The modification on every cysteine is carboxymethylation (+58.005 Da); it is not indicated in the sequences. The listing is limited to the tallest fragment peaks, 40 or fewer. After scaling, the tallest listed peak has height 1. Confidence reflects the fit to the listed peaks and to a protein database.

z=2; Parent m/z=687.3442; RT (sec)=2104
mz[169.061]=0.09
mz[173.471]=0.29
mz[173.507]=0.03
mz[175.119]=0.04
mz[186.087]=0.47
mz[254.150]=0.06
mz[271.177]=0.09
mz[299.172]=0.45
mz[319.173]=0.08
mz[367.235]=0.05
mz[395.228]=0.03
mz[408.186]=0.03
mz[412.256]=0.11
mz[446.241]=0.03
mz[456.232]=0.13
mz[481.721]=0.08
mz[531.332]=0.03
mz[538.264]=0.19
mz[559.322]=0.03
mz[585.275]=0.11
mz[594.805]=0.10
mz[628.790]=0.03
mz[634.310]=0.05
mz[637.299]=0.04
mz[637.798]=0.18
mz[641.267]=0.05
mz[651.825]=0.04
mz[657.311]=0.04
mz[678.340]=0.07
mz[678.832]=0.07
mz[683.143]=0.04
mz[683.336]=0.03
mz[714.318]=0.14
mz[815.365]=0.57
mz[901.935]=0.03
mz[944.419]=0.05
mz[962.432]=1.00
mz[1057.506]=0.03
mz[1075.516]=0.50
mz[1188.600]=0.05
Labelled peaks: y1+ +R (175.119), y3+ +GS (319.173), y4+ +H (456.232), y5+ +E (585.275), y6+ +E (714.318), y7+ +T (815.365), y7++ (408.186), y8+ +F (962.432), y8++ (481.721), y9+ +L (1075.516), y9++ (538.264), y10+ +I (1188.600), y10++ (594.805), y11++ +N (651.825), b2+ +AN (186.087), b3+ +I (299.172), b4+ +L (412.256), b5+ +F (559.322), y8-H2O+ (944.419), y9-H2O+ (1057.506), b2-NH3+ (169.061), b4-NH3+ (395.228), a3+ (271.177), a5+ (531.332), parent-H2O++ (678.340), parent-NH3++ (678.832)
Possible peptides: {"ANILFTEEHGSR": "confident, 99%"}
Mods: none | Molecular formula: C59H92N18O20 | Matched intensity: 83% | Backbone bonds with an ion: 10 of 11 | Precursor neutral mass: 1372.674 Da

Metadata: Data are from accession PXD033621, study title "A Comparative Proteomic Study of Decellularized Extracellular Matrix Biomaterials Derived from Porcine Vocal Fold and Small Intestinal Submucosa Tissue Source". Sample source (organism): Sus scrofa. The sample: material: small intestinal submucosa; treatment: decellularized (commercial). Digest: trypsin. MS/MS acquired on Orbitrap Fusion.